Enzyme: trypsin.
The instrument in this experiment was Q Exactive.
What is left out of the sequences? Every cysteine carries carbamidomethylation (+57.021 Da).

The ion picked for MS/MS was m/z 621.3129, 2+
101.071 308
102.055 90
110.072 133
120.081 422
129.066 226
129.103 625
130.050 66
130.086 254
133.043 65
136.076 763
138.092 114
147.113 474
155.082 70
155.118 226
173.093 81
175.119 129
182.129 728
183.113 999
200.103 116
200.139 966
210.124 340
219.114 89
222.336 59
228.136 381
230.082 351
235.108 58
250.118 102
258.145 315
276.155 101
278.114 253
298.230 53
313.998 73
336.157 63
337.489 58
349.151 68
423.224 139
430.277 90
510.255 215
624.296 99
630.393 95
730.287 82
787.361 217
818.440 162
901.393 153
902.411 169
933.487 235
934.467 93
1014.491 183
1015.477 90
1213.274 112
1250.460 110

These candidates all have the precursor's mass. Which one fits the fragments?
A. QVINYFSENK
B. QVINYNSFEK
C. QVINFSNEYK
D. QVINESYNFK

Option B: QVINYNSFEK.

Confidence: secure, 99%
Ion assignments:
200.14	a2
136.08	imm(Y)
129.10	y1-H2O
147.11	y1
120.08	imm(F)
228.14	b2
210.12	b2-H2O
258.15	y2-H2O
101.07	a1
130.09	y1-NH3
278.11	int NY
787.36	y6
510.26	y4
1014.49	y8
423.22	y3
250.12	int NY-CO
276.16	y2
624.30	y5
102.06	imm(E)
349.15	int NSF
235.11	int SF